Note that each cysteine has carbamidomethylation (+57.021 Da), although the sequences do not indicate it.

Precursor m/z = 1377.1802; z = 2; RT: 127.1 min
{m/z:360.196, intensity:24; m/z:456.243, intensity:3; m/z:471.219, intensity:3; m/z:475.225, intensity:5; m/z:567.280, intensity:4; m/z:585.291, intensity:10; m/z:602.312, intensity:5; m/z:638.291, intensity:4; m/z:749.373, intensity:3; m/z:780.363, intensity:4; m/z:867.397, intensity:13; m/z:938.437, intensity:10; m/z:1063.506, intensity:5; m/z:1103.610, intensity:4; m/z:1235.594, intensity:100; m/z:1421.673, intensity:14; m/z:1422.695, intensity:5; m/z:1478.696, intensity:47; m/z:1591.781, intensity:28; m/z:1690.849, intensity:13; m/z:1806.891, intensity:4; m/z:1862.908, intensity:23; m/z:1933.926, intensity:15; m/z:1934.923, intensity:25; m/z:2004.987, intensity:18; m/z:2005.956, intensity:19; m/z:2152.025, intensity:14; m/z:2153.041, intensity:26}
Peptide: TSVSNIFAAGDVIGWPSLASAAYDQGR
Match confidence: 99%
PTMs: none
Molecular formula: C122H185N33O40
Share of listed intensity explained: 92%
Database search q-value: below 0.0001
Taxon: Pseudomonas aeruginosa
Marked peaks: y(3) 360.196 | y(4) 475.225 | y(5) 638.291 | y(7) 780.363 | y(8) 867.397 | y(9) 938.437 | y(12) 1235.594 | y(13) 1421.673 | y(14) 1478.696 | y(15) 1591.781 | y(16) 1690.849 | y(18) 1862.908 | y(19) 1933.926 | y(20) 2004.987 | y(21) 2152.025 | b(6) 602.312 | b(7) 749.373 | b(11) 1063.506 | b(5)-H2O 471.219 | b(6)-NH3 585.291 | int(PSLAS) 456.243 | y(19) iso1 1934.923 | y(21) iso1 2153.041

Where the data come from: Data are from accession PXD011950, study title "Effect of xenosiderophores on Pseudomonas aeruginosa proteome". Species of origin: Pseudomonas aeruginosa PAO1. Sample conditions: strain: PAO1; material: cell lysate; medium: iron-starvation medium. Digested with trypsin. Measured on Q Exactive.